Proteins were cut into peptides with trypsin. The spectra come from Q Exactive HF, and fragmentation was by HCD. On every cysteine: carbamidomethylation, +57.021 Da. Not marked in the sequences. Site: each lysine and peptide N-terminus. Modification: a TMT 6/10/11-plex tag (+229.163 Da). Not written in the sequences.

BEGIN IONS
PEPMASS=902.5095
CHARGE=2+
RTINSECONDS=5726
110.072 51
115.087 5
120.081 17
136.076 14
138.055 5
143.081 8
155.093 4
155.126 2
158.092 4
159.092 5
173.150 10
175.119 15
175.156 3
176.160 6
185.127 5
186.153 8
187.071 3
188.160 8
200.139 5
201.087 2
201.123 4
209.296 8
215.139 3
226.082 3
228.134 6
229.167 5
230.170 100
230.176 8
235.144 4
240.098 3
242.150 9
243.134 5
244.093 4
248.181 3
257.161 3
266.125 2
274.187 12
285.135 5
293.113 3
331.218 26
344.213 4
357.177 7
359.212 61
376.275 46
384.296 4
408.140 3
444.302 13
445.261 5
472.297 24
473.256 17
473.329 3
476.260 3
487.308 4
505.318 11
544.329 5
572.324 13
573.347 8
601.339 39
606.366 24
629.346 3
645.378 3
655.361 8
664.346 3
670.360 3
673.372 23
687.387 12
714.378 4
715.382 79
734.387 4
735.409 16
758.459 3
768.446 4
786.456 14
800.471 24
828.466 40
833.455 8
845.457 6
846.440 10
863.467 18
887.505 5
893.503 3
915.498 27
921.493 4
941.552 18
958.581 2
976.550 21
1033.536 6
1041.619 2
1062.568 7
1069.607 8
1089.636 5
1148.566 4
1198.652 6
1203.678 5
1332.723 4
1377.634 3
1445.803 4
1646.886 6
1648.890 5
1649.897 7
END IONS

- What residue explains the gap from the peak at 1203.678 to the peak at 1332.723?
  Here the gap is 129.045, a match for glutamate (E) with its residue mass of 129.043.

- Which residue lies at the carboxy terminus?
  K = lysine.

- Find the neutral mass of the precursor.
  With 1.00728 as the proton mass, (m/z − 1.00728) × 2 = 1803.004 Da.

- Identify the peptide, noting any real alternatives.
  ELENIIQETEK - high

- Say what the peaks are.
  200.139 internal-NI-CO | 215.139 internal-LE-CO | 226.082 internal-EN-H2O | 228.134 internal-NI | 230.170 tag ion | 242.150 internal-IQ | 243.134 internal-LE | 244.093 internal-EN | 331.218 a1 | 357.177 internal-LEN | 359.212 b1 | 376.275 y1 | 444.302 a2 | 472.297 b2 | 487.308 y2-H2O | 505.318 y2 | 573.347 a3 | 601.339 b3 | 606.366 y3 | 687.387 a4 | 715.382 b4 | 735.409 y4 | 800.471 a5 | 828.466 b5 | 845.457 y5-H2O | 846.440 y5-NH3 | 863.467 y5 | 893.503 prec-H2O(2+) | 941.552 b6 | 976.550 y6 | 1041.619 a7 | 1069.607 b7 | 1089.636 y7 | 1198.652 b8 | 1203.678 y8 | 1332.723 y9 | 1445.803 y10
Looks chimeric with: NEVTLEFHQNDDAEVSLMEVR/3 at m/z 902.11, with 175.119 y1 | 274.187 y2 | 473.256 b2 | 572.324 b3 | 673.372 b4 | 734.387 y6 | 786.456 b5 | 833.455 y7 | 915.498 b6 | 1033.536 y9 | 1062.568 b7 | 1148.566 y10 | 1377.634 y12